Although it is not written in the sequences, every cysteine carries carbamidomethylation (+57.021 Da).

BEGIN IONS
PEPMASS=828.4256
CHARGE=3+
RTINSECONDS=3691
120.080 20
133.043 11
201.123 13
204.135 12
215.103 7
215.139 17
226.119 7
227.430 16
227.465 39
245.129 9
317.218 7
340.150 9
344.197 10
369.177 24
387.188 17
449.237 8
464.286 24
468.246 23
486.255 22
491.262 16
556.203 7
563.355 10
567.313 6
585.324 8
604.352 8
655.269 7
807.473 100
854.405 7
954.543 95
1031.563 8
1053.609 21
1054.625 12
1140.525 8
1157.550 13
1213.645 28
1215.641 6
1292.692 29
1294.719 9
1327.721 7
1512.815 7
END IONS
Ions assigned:
  120.08 imm F
  133.04 imm C(cam)
  201.12 int TV
  204.14 y2
  215.10 b2
  245.13 int FP
  317.22 y3
  344.20 int VFP
  369.18 b4-H2O
  387.19 b4
  464.29 y4
  468.25 b5-H2O
  486.26 b5
  491.26 int VFPF
  563.36 y5
  567.31 b6-H2O
  585.32 b6
  604.35 int PFVFL
  807.47 y7
  954.54 y8
  1053.61 y9
  1140.53 b13-NH3
  1157.55 b13
  1213.65 y10
ID: VDATVVGGNSAGELCVFPFVFLGK
Est. probability: 99%
PTMs: only the fixed ones
Chemical formula: C114H175N27O33S
Theoretical neutral mass: 2482.2566 Da
Precursor mass error: -0.7 ppm
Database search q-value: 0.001
Neutral mass: 2482.255 Da

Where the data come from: The biological material was derived from Mus musculus. Bone marrow lysed by sonication in urea/Tris/Rapigest, trypsin digested; LC-MS/MS on Vanquish Neo UHPLC with Orbitrap Exploris 240. Experimental condition: strain: C57BL/6; material: bone marrow; method: proteomics LC-MS/MS, Orbitrap Exploris 240. The proteins were cleaved with trypsin.